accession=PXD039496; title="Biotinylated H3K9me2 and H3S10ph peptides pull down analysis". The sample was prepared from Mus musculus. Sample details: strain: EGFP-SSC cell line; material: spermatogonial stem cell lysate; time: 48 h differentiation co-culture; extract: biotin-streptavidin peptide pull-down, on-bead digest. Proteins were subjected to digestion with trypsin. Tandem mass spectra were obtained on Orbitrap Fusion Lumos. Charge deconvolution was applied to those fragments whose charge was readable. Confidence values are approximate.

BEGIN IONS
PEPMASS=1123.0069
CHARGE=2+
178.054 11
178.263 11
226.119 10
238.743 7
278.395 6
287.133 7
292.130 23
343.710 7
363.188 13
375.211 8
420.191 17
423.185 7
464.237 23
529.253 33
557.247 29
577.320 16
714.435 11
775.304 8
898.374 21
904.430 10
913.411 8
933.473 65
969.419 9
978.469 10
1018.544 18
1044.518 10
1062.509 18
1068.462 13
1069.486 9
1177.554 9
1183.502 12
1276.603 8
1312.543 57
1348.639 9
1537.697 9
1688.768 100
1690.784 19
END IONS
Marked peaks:
  363.188 y3 +SEK
  464.237 y4 +T
  577.320 y5 +L
  933.473 y8 +PQM
  1062.509 y9 +E
  1177.554 y10 +D
  1276.603 y11 +V
  1688.768 y15
  913.411 y16^2 +H
  292.130 b2 +YQ
  420.191 b3 +Q
  557.247 b4 +H
  898.374 b7 +PED
  969.419 b8 +A
  1068.462 b9 +V
  1183.502 b10 +D
  1312.543 b11 +E
  1044.518 y9-H2O
  904.430 y16-H2O^2
  529.253 a4
  226.119 internal PQ
Best hit: YQQHPEDAVDEPQMLTSEK 0.99
Modified residues: none
Matched intensity: 76%
Cleavages seen: 11 of 18
Protein match: DNA (cytosine-5)-methyltransferase 1 (Dnmt1, P13864)
Location: 373-391
Taxon: Mus musculus
Precursor neutral mass: 2243.999 Da